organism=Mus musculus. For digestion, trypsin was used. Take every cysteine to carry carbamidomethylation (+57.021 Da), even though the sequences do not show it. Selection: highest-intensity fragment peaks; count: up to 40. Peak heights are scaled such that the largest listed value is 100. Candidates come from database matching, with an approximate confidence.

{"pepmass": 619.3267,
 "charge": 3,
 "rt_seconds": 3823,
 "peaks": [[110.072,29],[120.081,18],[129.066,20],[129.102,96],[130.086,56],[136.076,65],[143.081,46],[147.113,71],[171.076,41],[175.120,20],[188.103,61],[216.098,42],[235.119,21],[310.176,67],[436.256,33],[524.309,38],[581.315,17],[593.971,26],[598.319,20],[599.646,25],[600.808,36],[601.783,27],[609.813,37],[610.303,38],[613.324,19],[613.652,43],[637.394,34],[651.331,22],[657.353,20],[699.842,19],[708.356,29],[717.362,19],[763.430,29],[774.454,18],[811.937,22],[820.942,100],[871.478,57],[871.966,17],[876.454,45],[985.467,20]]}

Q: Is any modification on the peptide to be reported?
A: Yes, the peptide bears formylation on S3.

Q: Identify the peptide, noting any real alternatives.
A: NTS[Formyl]SNRPLSPHLTIYK
Estimated probability: 0.85
Close rivals: nothing close

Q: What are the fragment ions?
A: 110.072 (immonium H), 129.102 (y1-18), 130.086 (y1-17), 136.076 (immonium Y), 147.113 (y1), 188.103 (a2), 216.098 (b2), 235.119 (int. PH), 310.176 (y2), 436.256 (y7^2), 524.309 (y4), 581.315 (y15^3), 601.783 (b11-17^2), 610.303 (b11^2), 613.324 (prec-18^3), 613.652 (prec-17^3), 637.394 (y5), 708.356 (b13-18^2), 717.362 (b13^2), 763.430 (y13^2), 774.454 (y6), 811.937 (y14-18^2), 820.942 (y14^2), 871.478 (y15^2), 985.467 (b9)